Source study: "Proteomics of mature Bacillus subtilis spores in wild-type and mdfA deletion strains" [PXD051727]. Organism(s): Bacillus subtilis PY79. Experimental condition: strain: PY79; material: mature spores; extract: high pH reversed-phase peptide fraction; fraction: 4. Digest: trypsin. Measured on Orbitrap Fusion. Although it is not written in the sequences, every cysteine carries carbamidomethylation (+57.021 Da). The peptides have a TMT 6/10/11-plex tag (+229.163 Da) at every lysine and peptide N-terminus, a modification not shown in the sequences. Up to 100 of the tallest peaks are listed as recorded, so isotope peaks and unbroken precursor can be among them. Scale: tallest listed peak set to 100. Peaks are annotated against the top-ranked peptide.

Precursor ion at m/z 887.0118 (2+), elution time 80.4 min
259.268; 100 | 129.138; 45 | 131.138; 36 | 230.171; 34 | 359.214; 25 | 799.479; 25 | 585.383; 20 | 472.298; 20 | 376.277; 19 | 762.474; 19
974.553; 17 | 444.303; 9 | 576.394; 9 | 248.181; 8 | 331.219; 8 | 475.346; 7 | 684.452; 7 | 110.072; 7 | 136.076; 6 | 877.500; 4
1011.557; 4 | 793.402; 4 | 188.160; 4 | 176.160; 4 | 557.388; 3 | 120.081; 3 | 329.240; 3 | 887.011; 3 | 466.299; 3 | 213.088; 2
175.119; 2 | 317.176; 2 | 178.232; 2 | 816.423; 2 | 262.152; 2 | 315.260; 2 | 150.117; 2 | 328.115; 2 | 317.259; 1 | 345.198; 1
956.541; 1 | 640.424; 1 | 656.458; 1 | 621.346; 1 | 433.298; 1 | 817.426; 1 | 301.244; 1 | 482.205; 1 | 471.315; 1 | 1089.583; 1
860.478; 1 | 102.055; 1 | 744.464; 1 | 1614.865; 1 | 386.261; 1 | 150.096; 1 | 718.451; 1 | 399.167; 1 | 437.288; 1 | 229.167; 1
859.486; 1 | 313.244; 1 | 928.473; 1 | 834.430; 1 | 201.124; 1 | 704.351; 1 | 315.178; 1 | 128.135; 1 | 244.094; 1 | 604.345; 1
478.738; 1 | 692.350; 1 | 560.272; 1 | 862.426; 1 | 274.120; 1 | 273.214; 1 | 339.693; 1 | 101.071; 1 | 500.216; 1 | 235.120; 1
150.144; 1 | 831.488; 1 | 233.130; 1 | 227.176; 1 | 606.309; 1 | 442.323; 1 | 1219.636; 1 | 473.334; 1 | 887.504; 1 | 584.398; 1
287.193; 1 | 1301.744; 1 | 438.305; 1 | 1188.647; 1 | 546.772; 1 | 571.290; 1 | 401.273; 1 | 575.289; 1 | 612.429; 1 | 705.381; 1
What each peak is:
| m/z | ion |
|---|---|
| 376.277 | y1 +K |
| 475.346 | y2 +V |
| 576.394 | y3 +T |
| 762.474 | y4 +W |
| 877.500 | y5 +D |
| 974.553 | y6 +P |
| 1089.583 | y7 +D |
| 1188.647 | y8 +V |
| 1301.744 | y9 +L |
| 359.214 | b1 +E |
| 472.298 | b2 +I |
| 585.383 | b3 +L |
| 684.452 | b4 +V |
| 799.479 | b5 +D |
| 1011.557 | b7 +PD |
| 744.464 | y4-18 |
| 859.486 | y5-18 |
| 860.478 | y5-17 |
| 956.541 | y6-18 |
| 331.219 | a1 |
| 444.303 | a2 |
| 557.388 | a3 |
| 656.458 | a4 |
| 887.011 | parent^2 |
| 201.124 | TV internal |
| 213.088 | DP internal |
| 227.176 | IL internal |
| 328.115 | DPD internal |
| 399.167 | PDW internal |
| 500.216 | PDWT internal |
| 102.055 | immonium E |
| 230.171 | intact tag |
| 128.135 | reporter |
| 129.138 | reporter |
| 131.138 | reporter |
| 887.504 | parent^2 isotope |
Proposed sequence: EILVDPDWTVK
Estimated confidence: 0.99
Calculated mass: 1772.0126 Da | Intensity explained: 63% | Bond coverage: 10 of 10 | Precursor neutral mass: 1772.009 Da